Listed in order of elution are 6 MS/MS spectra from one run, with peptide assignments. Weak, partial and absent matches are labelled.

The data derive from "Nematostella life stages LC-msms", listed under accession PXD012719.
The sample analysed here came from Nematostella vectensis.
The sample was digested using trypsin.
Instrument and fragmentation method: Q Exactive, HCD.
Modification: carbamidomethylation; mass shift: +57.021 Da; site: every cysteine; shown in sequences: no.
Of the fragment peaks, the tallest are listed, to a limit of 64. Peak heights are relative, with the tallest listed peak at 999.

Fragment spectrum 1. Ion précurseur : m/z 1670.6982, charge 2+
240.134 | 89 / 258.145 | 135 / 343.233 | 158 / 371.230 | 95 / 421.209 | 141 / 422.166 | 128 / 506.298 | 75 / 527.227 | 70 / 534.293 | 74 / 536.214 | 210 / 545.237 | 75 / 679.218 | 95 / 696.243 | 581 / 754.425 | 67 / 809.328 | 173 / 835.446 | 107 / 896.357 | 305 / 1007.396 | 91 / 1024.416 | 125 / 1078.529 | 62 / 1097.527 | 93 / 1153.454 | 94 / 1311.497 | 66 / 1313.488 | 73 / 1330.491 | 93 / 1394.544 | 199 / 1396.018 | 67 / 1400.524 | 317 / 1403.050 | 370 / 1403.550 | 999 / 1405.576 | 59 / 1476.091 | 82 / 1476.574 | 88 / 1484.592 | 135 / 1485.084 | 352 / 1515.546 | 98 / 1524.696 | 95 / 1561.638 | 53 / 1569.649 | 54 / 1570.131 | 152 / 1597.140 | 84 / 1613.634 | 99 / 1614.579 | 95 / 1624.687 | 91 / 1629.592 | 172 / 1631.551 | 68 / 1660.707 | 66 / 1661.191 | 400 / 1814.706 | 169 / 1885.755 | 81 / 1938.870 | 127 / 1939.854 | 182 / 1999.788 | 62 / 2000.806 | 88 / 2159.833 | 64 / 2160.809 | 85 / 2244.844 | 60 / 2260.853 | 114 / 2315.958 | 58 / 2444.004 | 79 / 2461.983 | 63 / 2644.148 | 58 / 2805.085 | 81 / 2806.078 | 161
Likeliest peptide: ISGIYPSCSITCN(deam)AGKNDSCEQSICNCDK as its M+1 isotope
Est. probability: 90%
Calculated mass: 3338.3618 Da
Peak labels: y3 422.166 | y4 536.214 | y5 696.243 | y6 809.328 | y7 896.357 | y8 1024.416 | y9 1153.454 | y10 1313.488 | y11 1400.524 | y12 1515.546 | y13 1629.592 | y15 1814.706 | y16 1885.755 | y17 2000.806 | y18 2160.809 | y21 2461.983 | y22(2+) 1311.497 | y24 2806.078 | y24(2+) 1403.550 | y25(2+) 1485.084 | y27(2+) 1570.131 | y28(2+) 1613.634 | b3 258.145 | b4 371.230 | b5 534.293 | b10 1078.529 | b18 1939.854 | b21 2315.958 | b22 2444.004 | b24 2644.148 | b28(2+) 1597.140 | y5-17 679.218 | y8-17 1007.396 | y19-17 2244.844 | y24-18(2+) 1394.544 | y25-18(2+) 1476.091 | y25-17(2+) 1476.574 | y27-17(2+) 1561.638 | b3-18 240.134 | a4 343.233 | a5 506.298 | precursor-18(2+) 1661.191 | SGIY internal 421.209 | PSCSI internal 545.237

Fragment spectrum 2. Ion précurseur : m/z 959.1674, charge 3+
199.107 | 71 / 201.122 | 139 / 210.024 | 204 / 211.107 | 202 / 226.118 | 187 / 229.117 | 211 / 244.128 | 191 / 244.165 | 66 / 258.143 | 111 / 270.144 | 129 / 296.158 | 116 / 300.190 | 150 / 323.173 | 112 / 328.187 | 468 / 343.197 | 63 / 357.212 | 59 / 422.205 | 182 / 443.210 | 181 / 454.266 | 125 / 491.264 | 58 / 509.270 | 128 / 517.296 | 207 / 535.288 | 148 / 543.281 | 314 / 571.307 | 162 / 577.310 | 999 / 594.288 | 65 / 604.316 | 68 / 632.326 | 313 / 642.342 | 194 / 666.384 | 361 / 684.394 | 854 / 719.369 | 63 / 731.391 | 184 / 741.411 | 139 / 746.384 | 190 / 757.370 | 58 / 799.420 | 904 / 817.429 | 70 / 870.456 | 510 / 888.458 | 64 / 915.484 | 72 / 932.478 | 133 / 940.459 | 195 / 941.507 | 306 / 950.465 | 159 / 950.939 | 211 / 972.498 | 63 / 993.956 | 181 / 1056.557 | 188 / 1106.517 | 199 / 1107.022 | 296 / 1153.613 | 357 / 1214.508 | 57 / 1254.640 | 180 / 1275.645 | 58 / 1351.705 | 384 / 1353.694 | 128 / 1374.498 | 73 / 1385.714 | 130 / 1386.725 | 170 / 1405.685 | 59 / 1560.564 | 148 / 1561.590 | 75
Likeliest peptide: AAAPPTPPAASPPQPATPTPPAAAAAPFAGGR as its M+1 isotope
Est. probability: 65%
Alternatives: AAAPPTPPAASPPQ(deam)PATPTPPAAAAAPFAGGR (prob. 25%)
Either deamidation, or the instrument picked a heavier isotope.
Peak labels (top candidate): y6 604.316 | y8 746.384 | y9 817.429 | y10 888.458 | y12 1056.557 | y13 1153.613 | y13(2+) 577.310 | b6 509.270 | b11 932.478 | b14 1254.640 | b15 1351.705 | b6-18 491.264 | b16-17 1405.685 | PAT internal 270.144 | PPT internal 296.158 | PTPPAA internal 535.288

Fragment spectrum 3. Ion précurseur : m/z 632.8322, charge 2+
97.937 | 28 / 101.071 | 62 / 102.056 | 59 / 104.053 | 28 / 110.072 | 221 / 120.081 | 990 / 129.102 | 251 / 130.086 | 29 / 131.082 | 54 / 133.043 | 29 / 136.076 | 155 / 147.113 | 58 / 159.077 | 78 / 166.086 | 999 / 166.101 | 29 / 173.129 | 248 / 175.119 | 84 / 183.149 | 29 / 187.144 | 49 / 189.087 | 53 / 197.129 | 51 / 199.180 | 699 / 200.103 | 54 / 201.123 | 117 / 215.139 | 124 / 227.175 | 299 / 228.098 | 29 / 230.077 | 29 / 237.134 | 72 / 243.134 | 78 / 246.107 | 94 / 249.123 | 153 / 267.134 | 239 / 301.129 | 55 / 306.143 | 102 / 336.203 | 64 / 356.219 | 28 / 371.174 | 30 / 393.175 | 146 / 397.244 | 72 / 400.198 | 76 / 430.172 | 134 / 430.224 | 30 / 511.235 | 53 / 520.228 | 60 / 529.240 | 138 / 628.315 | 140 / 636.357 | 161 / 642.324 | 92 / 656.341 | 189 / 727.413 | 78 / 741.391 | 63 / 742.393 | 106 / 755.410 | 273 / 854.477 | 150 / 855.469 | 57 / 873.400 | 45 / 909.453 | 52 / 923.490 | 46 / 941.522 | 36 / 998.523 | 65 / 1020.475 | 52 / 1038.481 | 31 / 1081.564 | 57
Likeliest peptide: ILEYHVVSGTF
Est. probability: 99%
Calculated mass: 1263.6499 Da
Peak labels: y1 166.086 | y2 267.134 | y8 909.453 | y9 1038.481 | b2 227.175 | b3 356.219 | b5 656.341 | b6 755.410 | b7 854.477 | b9 998.523 | y2-18 249.123 | y3-18 306.143 | y4-18 393.175 | y9-18 1020.475 | b8-18 923.490 | b10-18 1081.564 | a2 199.180 | a6 727.413 | GT-28 internal 131.082 | GT internal 159.077 | LE-28 internal 215.139 | SGT-18 internal 228.098 | HV internal 237.134 | LE internal 243.134 | SGT internal 246.107 | YH internal 301.129 | HVV internal 336.203 | YHV internal 400.198 | EYH internal 430.172 | EYHV internal 529.240 | Imm-E 102.056 | Imm-H 110.072 | Imm-F 120.081 | Imm-Y 136.076

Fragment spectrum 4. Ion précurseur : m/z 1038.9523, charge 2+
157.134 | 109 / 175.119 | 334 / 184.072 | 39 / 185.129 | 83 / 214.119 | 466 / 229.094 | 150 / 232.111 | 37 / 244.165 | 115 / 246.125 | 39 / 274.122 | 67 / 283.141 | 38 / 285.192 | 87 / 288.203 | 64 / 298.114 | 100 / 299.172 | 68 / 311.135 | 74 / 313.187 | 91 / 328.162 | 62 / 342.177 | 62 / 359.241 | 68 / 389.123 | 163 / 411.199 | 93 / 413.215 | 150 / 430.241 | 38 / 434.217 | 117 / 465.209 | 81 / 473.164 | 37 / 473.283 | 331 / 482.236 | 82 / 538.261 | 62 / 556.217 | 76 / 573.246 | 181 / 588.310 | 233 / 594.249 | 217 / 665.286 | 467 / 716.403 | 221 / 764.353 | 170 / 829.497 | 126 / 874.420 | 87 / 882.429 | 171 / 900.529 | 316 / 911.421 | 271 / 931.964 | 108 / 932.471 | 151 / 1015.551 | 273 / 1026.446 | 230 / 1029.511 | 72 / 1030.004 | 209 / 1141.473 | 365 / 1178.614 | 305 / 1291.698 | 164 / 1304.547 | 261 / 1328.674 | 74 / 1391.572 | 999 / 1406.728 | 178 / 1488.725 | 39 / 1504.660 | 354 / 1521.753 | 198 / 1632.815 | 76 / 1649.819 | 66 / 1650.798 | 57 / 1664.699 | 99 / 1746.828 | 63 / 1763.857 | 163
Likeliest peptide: AINNCISYDDFVACCVR
Est. probability: 99%
Calculated mass: 2075.8863 Da
Peak labels: y1 175.119 | y3 434.217 | y4 594.249 | y5 665.286 | y6 764.353 | y7 911.421 | y8 1026.446 | y9 1141.473 | y10 1304.547 | y11 1391.572 | y12 1504.660 | y13 1664.699 | b2 185.129 | b3 299.172 | b4 413.215 | b5 573.246 | b5-17 556.217 | a2 157.134 | NN internal 229.094 | CI-28 internal 246.125 | CI internal 274.122 | INN internal 342.177 | NNC internal 389.123

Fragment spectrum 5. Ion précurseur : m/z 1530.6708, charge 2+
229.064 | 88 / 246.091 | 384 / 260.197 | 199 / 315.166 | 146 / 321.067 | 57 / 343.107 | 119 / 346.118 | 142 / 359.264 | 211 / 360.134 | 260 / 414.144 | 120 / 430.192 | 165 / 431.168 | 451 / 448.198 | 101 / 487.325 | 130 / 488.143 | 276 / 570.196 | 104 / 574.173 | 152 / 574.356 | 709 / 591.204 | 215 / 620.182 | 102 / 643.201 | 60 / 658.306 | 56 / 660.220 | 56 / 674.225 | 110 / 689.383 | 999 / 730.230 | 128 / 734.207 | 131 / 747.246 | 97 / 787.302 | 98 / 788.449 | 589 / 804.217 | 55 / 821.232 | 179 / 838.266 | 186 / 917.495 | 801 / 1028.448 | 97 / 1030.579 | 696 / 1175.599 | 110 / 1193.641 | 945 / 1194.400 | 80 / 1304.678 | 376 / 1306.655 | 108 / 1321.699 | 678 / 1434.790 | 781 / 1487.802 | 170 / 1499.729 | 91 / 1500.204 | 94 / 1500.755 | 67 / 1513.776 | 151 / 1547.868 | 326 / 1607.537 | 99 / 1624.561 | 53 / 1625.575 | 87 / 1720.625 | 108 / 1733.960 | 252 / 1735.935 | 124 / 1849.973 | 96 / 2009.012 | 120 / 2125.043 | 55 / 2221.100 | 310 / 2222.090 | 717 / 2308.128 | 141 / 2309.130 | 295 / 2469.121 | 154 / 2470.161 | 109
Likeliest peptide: NMNACCSPDCDWLLQYLEVDSQVIK as its M+2 isotope
Est. probability: 99%
Calculated mass: 3057.3341 Da
Peak labels: y2 260.197 | y3 359.264 | y4 487.325 | y5 574.356 | y6 689.383 | y7 788.449 | y8 917.495 | y9 1030.579 | y10 1193.641 | y11 1321.699 | y12 1434.790 | y13 1547.868 | y14 1733.960 | y16 2009.012 | y18 2221.100 | y19 2308.128 | b2 246.091 | b3 360.134 | b4 431.168 | b5 591.204 | b7 838.266 | b13 1624.561 | y11-17 1304.678 | b2-17 229.064 | b3-17 343.107 | b4-17 414.144 | b5-17 574.173 | b6-17 734.207 | b7-17 821.232 | b13-17 1607.537 | b14-17 1720.625 | SQV internal 315.166 | CC internal 321.067 | NAC internal 346.118 | VDSQ internal 430.192 | PDCD internal 488.143 | PDCDW internal 674.225 | b13+i 1625.575 | y18+i 2222.090 | y19+i 2309.130

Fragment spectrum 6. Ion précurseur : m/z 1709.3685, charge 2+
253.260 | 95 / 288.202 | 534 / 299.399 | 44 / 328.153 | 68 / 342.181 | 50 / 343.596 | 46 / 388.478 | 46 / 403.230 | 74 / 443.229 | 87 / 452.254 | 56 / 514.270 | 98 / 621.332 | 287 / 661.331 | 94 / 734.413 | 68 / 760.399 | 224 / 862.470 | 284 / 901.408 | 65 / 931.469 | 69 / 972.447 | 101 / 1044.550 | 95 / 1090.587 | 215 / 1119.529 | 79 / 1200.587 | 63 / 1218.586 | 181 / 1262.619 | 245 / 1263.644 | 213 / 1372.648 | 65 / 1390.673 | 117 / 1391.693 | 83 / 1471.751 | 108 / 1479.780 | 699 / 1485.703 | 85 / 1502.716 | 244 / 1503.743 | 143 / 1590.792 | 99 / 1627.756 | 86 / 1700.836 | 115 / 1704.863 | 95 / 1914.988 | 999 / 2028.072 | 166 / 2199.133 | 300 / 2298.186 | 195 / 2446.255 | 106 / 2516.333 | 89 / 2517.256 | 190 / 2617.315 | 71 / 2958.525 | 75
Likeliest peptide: MPTEPPFTAFVGNLPINTVQGDLDQIFADLR as its M+1 isotope
Est. probability: 99%
Calculated mass: 3415.7122 Da
Peak labels: y2 288.202 | y3 403.230 | y5 621.332 | y6 734.413 | y7 862.470 | y9 1090.587 | y11 1262.619 | y12 1390.673 | y14 1590.792 | y15 1704.863 | y17 1914.988 | y18 2028.072 | y20 2199.133 | y21 2298.186 | y23 2516.333 | y24 2617.315 | y27 2958.525 | y27(2+) 1479.780 | b8 901.408 | b9 972.447 | b10 1119.529 | b11 1218.586 | b14 1502.716 | y13-18 1471.751 | b11-18 1200.587 | b13-17 1372.648 | b14-17 1485.703 | PPF internal 342.181 | PPFT internal 443.229 | PPFTAF internal 661.331